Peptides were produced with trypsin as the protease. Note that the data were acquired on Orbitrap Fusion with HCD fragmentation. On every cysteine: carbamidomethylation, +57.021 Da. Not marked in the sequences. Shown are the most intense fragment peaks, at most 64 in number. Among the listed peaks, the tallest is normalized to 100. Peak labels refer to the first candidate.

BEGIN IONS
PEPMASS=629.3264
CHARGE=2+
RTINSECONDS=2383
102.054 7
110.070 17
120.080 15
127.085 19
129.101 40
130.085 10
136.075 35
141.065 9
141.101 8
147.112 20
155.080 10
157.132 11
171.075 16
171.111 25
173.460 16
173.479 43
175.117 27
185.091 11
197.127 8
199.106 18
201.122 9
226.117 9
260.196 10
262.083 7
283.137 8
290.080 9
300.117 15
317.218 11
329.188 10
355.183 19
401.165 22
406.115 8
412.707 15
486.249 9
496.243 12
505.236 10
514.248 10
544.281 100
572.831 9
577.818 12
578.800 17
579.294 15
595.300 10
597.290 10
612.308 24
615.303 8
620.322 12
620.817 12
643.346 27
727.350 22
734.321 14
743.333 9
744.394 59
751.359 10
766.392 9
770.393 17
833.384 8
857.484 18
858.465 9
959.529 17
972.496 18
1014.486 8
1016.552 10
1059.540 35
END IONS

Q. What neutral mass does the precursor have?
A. Neutral mass: 1256.638 Da; formula: (m/z − 1.00728) × 2.

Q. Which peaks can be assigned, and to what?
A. a2 at 171.111, y1 at 175.117, b2 at 199.106, internal PQG at 283.137, internal PSD at 300.117, b4 at 401.165, b5-H2O at 496.243, b5 at 514.248, y5 at 544.281, y11++ at 578.800, b6-H2O at 597.290, b6 at 615.303, prec-H2O++ at 620.322, prec-NH3++ at 620.817, y6 at 643.346, y7 at 744.394, y8 at 857.484, y9 at 972.496, y10 at 1059.540

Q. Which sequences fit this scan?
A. TPSDLTVPQGSR
Probability correct: 99%

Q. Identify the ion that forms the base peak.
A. The peak at m/z 544.281 comes from y5, that is, the last 5 residues (PQGSR), charge 1+.

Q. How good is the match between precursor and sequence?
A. The calculated value is m/z 629.3253, and the resulting error is +1.7 ppm.

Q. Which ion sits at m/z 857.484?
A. m/z 857.484 is due to y8, that is, the last 8 residues (LTVPQGSR), charge 1+.

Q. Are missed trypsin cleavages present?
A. Count: 0.